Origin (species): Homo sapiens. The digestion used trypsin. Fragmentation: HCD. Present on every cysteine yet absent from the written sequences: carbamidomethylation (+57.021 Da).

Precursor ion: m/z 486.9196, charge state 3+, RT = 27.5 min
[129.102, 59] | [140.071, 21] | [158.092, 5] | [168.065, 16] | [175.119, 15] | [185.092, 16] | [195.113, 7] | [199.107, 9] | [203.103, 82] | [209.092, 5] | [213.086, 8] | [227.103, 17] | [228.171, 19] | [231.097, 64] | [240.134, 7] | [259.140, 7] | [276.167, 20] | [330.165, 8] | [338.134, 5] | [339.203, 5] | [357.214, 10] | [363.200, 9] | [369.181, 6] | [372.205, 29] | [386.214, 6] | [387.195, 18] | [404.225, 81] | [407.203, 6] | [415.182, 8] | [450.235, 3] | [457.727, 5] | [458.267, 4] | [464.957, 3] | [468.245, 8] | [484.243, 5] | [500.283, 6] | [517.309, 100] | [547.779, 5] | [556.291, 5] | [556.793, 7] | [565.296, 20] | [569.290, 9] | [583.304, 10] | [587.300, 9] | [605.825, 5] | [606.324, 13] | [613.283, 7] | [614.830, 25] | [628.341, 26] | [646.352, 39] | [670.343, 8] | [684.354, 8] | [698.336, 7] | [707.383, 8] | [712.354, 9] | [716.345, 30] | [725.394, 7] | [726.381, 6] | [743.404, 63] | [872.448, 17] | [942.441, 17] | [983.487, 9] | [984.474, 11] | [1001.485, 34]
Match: TEVKEEPELQTR (99%)
PTMs: none | Mass error: +0.5 ppm | Precursor neutral mass: 1457.737 Da | Order not fixed by the main ion series: T1-E2
Peak identities: {"y1-NH3+": 158.092, "y1+": 175.119, "int. EP-CO": 199.107, "a2+": 203.103, "int. EP-H2O": 209.092, "b2-H2O+": 213.086, "int. EP": 227.103, "int. VK": 228.171, "b2+": 231.097, "y2-NH3+": 259.140, "y2+": 276.167, "b3+": 330.165, "int. EVK-H2O": 339.203, "int. EVK": 357.214, "y6-H2O++": 363.200, "y6++": 372.205, "y3-H2O+": 386.214, "y3-NH3+": 387.195, "y3+": 404.225, "b7++": 407.203, "int. PELQ": 468.245, "int. KEEP": 484.243, "y4-NH3+": 500.283, "y4+": 517.309, "y9-H2O++": 556.291, "y9-H2O++ iso1": 556.793, "y9++": 565.296, "b5-H2O+": 569.290, "b5+": 587.300, "y10-H2O++": 605.825, "y10++": 614.830, "y5-H2O+": 628.341, "y5+": 646.352, "y11-H2O++": 670.343, "b6-H2O+": 698.336, "b6+": 716.345, "y6-H2O+": 725.394, "y6-NH3+": 726.381, "y6+": 743.404, "y7+": 872.448, "b8+": 942.441, "y8-H2O+": 983.487, "y8+": 1001.485}